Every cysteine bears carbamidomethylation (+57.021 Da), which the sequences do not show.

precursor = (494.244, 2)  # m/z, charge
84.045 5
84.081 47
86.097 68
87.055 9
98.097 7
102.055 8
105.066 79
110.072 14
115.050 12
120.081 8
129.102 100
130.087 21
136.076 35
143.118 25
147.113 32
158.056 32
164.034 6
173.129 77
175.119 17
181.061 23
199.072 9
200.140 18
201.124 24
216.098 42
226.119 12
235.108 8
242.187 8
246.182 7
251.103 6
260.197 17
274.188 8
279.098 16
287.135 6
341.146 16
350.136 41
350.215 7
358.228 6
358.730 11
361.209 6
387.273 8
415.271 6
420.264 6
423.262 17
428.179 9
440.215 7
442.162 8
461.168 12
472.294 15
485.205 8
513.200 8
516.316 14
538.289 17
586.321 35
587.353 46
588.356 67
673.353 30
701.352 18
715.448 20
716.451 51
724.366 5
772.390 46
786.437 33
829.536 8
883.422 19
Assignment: SQAYN[Deamidated]YLK
Posterior probability: 99%
Modifications: deamidation on N5
Calculated mass: 986.4709 Da
Explained intensity: 40%
Observed mass: 986.473 Da
Fragment assignments:
| m/z | ion |
|---|---|
| 84.045 | immonium Q-NH3 |
| 84.081 | immonium K-NH3 |
| 86.097 | immonium L/I |
| 129.102 | y1-H2O |
| 130.087 | y1-NH3 |
| 136.076 | immonium Y |
| 147.113 | y1 |
| 199.072 | b2-NH3 |
| 216.098 | b2 |
| 242.187 | y2-H2O |
| 260.197 | y2 |
| 287.135 | b3 |
| 350.136 | internal-AYN[Deamidated] |
| 423.262 | y3 |
| 442.162 | internal-YN[Deamidated]Y |
| 513.200 | internal-AYN[Deamidated]Y |
| 538.289 | y4 |
| 701.352 | y5 |
| 772.390 | y6 |
| 883.422 | y7-NH3 |

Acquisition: The origin of the sample is Borreliella burgdorferi. Sample conditions: run type: fraction series; strain: B31-5A4; extract: total proteome, high pH reversed-phase fractionation; fraction: fraction 12.